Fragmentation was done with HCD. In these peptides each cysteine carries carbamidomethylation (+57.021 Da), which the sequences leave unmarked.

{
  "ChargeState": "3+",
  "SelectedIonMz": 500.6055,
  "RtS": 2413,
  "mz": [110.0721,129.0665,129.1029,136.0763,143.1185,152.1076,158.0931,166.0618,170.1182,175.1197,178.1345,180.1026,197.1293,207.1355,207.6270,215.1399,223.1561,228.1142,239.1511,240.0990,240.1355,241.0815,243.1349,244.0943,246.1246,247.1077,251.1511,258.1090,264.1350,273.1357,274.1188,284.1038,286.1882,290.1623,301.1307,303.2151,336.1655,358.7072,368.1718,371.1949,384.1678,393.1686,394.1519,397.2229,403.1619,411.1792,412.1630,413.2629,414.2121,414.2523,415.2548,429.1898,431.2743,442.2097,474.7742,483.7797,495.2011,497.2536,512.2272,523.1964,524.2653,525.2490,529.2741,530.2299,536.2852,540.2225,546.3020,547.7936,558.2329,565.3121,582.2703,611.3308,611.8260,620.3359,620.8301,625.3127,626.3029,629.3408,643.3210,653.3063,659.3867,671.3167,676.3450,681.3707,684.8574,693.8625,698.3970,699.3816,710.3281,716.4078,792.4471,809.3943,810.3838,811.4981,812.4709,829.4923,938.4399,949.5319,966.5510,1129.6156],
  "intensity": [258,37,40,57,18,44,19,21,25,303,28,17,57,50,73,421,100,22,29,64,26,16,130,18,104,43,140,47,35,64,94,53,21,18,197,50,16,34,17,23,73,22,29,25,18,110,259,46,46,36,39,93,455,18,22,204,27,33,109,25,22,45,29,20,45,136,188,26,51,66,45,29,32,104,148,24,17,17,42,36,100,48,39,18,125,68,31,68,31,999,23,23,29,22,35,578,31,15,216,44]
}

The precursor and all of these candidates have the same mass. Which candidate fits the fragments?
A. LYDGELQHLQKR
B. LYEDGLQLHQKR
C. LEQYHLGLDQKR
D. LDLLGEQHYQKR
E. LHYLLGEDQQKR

(C)

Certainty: almost certain, 99%
Peaks accounted for: y6 = 716.4078, y7 = 829.4923, y3 = 431.2743, a2 = 215.1399, y1 = 175.1197, imm. H = 110.0721, y8 = 966.5510, y8++ = 483.7797, internal YH = 301.1307, y4 = 546.3020, y10-NH3++ = 620.8301, internal HL = 251.1511, b2 = 243.1349, y11-H2O++ = 684.8574, y10-H2O++ = 620.3359, y5 = 659.3867, internal HL-CO = 223.1561, internal QYH = 429.1898, y3-NH3++ = 207.6270, y6-NH3 = 699.3816, y11++ = 693.8625, y9++ = 565.3121, internal EQ-H2O = 240.0990, internal YH-CO = 273.1357, imm. Y = 136.0763, internal EQYH = 558.2329, y2 = 303.2151, b5 = 671.3167, internal EQ = 258.1090, y3-H2O = 413.2629, internal YHL = 414.2121, y9 = 1129.6156, a5 = 643.3210, b5-H2O = 653.3063, y3-NH3 = 414.2523, y7-NH3 = 812.4709, y6++ = 358.7072, y6-H2O = 698.3970, y4-NH3 = 529.2741, b3 = 371.1949, y8-H2O++ = 474.7742, y2-NH3 = 286.1882, y1-NH3 = 158.0931, internal DQ = 244.0943, y10++ = 629.3408, b5++ = 336.1655, y8-NH3 = 949.5319